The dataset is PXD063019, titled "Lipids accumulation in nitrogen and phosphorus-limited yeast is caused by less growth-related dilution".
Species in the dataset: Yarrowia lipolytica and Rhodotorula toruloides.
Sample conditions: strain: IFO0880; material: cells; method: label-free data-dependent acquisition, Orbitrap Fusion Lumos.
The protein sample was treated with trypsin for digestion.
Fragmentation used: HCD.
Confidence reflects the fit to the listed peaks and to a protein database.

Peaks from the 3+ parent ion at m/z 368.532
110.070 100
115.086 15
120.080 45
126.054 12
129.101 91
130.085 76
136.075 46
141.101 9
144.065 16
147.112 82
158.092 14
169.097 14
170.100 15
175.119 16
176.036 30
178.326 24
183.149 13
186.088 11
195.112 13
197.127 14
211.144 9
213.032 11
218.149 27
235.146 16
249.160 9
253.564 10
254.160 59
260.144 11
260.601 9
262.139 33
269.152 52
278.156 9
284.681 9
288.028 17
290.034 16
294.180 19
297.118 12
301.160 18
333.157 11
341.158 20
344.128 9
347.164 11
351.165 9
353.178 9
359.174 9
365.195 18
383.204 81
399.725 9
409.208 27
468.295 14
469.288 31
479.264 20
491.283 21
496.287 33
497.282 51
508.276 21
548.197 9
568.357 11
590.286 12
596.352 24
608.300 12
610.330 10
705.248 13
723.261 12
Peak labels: immonium F 120.08, y1-H2O 129.10, y1-NH3 130.09, y1 147.11, b2 254.16, y2 294.18, int. NAF 333.16, b3-H2O 365.20, b3 383.20, a4 468.30, y4 479.26, b4 496.29, y5-H2O 590.29, y5 608.30
Proposed peptide: RPELENAFK (98%)
Chemical formula: C49H78N14O15
Share of listed intensity explained: 38%
Backbone bonds with an ion: 6 of 8
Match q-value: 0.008
Stretches of unproven order: R1-P2, N6-A7